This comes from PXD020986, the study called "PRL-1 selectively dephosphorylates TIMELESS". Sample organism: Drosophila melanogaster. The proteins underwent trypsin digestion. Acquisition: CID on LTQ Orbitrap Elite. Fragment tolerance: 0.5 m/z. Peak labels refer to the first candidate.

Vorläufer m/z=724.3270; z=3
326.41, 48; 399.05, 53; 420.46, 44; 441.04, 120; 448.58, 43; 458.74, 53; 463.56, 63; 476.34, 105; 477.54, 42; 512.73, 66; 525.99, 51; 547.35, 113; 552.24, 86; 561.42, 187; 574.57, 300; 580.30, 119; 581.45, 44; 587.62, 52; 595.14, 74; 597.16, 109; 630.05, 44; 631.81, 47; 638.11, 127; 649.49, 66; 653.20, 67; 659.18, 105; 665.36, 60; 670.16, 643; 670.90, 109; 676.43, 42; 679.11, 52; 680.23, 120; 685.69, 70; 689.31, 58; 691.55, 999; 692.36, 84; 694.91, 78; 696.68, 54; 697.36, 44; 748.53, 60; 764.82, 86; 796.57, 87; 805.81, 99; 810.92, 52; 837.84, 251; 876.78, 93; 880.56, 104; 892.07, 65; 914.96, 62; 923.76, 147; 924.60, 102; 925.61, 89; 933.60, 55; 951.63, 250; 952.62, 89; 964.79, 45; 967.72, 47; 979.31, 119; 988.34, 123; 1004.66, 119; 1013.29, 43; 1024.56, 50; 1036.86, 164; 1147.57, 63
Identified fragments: 326.41 (b3), 420.46 (y3), 441.04 (y6(2+)), 476.34 (y7(2+)), 561.42 (b10(2+)), 574.57 (y9(2+)), 580.30 (y4), 581.45 (y4 isotope), 597.16 (y14(3+)), 659.18 (y16(3+)), 691.55 (y17(3+)), 748.53 (b7), 796.57 (b14(2+)), 837.84 (y13(2+)), 876.78 (b15(2+)), 880.56 (y6), 923.76 (y15(2+)), 951.63 (y7), 952.62 (y7 isotope), 988.34 (y16(2+)), 1013.29 (b17(2+)), 1024.56 (b9), 1036.86 (y17(2+)), 1147.57 (y9)
Match: VPEGDHIM[Oxidation]EPVAYHC[Carbamidomethyl]IC[Carbamidomethyl]K
ID confidence: 0.99
Lower-ranked matches: none
PTMs: oxidation on M8, carbamidomethylation on C15 and carbamidomethylation on C17; Precursor error: -2.5 ppm; Intensity explained: 52%; Protein: Protein timeless (tim, P49021); Taxon: Drosophila melanogaster; Residues whose order the peaks leave open: H6-I7, M8-E9, Y13-H14, I16-C17